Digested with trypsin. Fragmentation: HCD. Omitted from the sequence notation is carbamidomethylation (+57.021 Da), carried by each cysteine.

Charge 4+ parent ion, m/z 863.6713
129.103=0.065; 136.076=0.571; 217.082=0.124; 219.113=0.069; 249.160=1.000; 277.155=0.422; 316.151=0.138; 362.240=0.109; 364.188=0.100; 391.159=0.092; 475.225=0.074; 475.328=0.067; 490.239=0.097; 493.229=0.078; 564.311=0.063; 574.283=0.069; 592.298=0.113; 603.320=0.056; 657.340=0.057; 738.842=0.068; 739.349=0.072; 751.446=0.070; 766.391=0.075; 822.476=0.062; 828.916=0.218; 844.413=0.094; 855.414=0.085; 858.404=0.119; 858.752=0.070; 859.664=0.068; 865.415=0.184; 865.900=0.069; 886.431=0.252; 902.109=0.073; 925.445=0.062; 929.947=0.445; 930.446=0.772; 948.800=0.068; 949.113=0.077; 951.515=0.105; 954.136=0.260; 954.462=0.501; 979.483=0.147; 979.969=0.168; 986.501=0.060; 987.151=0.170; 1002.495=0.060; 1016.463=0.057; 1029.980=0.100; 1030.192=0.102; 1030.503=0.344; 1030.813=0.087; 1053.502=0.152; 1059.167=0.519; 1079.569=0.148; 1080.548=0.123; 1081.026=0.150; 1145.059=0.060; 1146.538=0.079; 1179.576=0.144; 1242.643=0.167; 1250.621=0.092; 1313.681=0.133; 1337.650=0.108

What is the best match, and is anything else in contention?
- YLSEVASGDNKQTTVSN[Deamidated]SQQAYQEAFEISKK [0.90]

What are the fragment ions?
  129.10 y1-H2O
  136.08 imm Y
  217.08 SE internal
  219.11 AF internal
  249.16 a2
  277.16 b2
  316.15 SEV internal
  362.24 y3
  364.19 b3
  475.23 b4-H2O
  475.33 y4
  493.23 b4
  574.28 b5-H2O
  592.30 b5
  657.34 y11^2
  738.84 b14-H2O^2
  739.35 b14-NH3^2
  751.45 y6
  822.48 y7
  828.92 y14^2
  886.43 y15^2
  929.95 y16^2
  930.45 y25^3
  951.52 y8
  954.14 y26^3
  954.46 y26^3 M+1
  979.48 y17^2
  987.15 y27^3
  1059.17 y29^3
  1079.57 y9
  1146.54 b11-H2O
  1242.64 y10
  1313.68 y11

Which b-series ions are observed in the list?
b2, b3, b4 and b5.